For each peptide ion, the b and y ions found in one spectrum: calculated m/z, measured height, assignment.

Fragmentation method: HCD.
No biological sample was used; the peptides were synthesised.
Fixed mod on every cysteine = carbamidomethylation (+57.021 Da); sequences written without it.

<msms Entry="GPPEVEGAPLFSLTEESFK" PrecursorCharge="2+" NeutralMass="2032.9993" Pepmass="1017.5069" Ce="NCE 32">
<mz>147.113 155.081 252.134 294.181 381.177 480.245 510.256 609.288 639.298 649.337 666.309 737.346 740.346 853.430 940.462 947.483 988.996 1087.531 1094.552 1200.615 1297.667 1368.705 1425.726 1554.769 1653.837 1782.880 1879.932</mz>
<rel_int>0.050 0.630 0.220 0.070 0.490 0.370 0.130 0.210 0.160 0.010 0.100 0.310 0.250 0.110 0.260 0.020 0.090 0.170 0.010 0.040 1.000 0.140 0.410 0.330 0.130 0.040 0.180</rel_int>
<annotation>"y1+" "b2+" "b3+" "y2+" "b4+" "b5+" "y4+" "b6+" "y5+" "y11++" "b7+" "b8+" "y6+" "y7+" "y8+" "b10+" "y18++" "y9+" "b11+" "y10+" "y11+" "y12+" "y13+" "y14+" "y15+" "y16+" "y17+"</annotation>
</msms>

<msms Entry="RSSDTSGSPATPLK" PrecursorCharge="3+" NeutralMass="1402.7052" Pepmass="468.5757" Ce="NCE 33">
<mz>147.113 244.140 260.197 274.127 313.697 317.643 331.172 357.250 389.670 446.199 458.297 529.334 547.247 626.387 634.279 691.301 713.419 770.441 778.333 857.473</mz>
<rel_int>0.250 0.030 0.080 0.020 0.880 0.010 0.090 0.800 0.030 0.760 0.250 0.220 0.410 1.000 0.240 0.740 0.090 0.160 0.240 0.050</rel_int>
<annotation>"y1+" "b2+" "y2+" "b5++" "y6++" "b6++" "b3+" "y3+" "b8++" "b4+" "y4+" "y5+" "b5+" "y6+" "b6+" "b7+" "y7+" "y8+" "b8+" "y9+"</annotation>
</msms>

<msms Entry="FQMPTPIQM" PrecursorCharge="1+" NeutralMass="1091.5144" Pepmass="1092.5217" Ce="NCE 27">
<mz>276.134 278.117 407.175 488.254 504.228 589.301 605.275 686.354 702.328 815.412 817.395 943.471</mz>
<rel_int>0.270 0.240 0.150 1.000 0.020 0.070 0.070 0.780 0.020 0.160 0.310 0.090</rel_int>
<annotation>"b2+" "y2+" "b3+" "y4+" "b4+" "y5+" "b5+" "y6+" "b6+" "b7+" "y7+" "b8+"</annotation>
</msms>

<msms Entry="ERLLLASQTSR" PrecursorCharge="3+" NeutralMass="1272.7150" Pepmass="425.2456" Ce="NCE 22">
<mz>175.119 246.132 256.663 262.151 286.151 289.648 313.205 325.167 348.724 363.199 381.709 392.240 399.235 491.257 506.793 512.319 578.289 625.403 649.326 696.440 783.472</mz>
<rel_int>0.053 0.080 0.040 0.160 0.013 0.373 0.133 0.107 0.133 0.920 0.013 0.120 0.107 0.586 0.027 0.854 0.867 1.000 0.493 0.733 0.107</rel_int>
<annotation>"y1+" "y4++" "b4++" "y2+" "b2+" "y5++" "b5++" "y6++" "b6++" "y3+" "y7++" "b7++" "b3+" "y4+" "b9++" "b4+" "y5+" "b5+" "y6+" "b6+" "b7+"</annotation>
</msms>

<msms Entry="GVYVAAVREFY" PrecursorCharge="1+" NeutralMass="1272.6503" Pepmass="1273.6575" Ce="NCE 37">
<mz>157.097 182.081 320.160 329.150 419.229 490.266 561.303 614.293 660.372 713.362 784.399 816.473 855.436 945.515</mz>
<rel_int>0.060 0.040 1.000 0.040 0.310 0.330 0.330 0.110 0.070 0.070 0.060 0.280 0.040 0.110</rel_int>
<annotation>"b2+" "y1+" "b3+" "y2+" "b4+" "b5+" "b6+" "y4+" "b7+" "y5+" "y6+" "b8+" "y7+" "b9+"</annotation>
</msms>